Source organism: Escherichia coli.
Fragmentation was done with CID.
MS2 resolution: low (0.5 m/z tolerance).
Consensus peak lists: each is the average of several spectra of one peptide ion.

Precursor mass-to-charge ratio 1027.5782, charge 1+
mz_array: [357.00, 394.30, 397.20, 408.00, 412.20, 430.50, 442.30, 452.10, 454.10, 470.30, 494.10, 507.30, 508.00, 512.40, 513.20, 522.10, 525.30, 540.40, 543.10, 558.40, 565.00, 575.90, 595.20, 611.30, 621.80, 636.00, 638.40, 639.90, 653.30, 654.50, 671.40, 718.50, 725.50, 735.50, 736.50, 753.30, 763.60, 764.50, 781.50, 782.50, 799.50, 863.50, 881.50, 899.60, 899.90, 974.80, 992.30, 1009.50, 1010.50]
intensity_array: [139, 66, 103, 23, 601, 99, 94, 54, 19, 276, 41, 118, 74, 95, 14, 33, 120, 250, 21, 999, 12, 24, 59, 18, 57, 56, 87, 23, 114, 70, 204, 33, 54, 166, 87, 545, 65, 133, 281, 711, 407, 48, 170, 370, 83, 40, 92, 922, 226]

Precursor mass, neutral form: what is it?
1026.571 Da, calculated as (m/z − 1.00728) × 1.

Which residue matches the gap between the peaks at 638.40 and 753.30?
The match is aspartate (D): gap 114.90, residue mass 115.03.

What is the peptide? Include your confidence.
LDQLPADKK
Probability: 99%

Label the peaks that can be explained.
a4+ 442.30, b4+ 470.30, y5-H2O+ 540.40, y5+ 558.40, b6+ 638.40, y6+ 671.40, b7-H2O+ 735.50, b7-H2O+ iso1 736.50, b7+ 753.30, y7-H2O+ 781.50, y7-NH3+ 782.50, y7+ 799.50, b8-H2O+ 863.50, b8+ 881.50, prec-H2O+ 1009.50

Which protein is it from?
Superoxide dismutase [Mn] (sodA, P00448), residues 61 to 69.

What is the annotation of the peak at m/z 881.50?
At m/z 881.50: b8+, corresponding to the first 8 residues (LDQLPADK), charge 1+.

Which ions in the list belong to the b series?
b4, b6, b7 and b8.

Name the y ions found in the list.
y5, y6 and y7.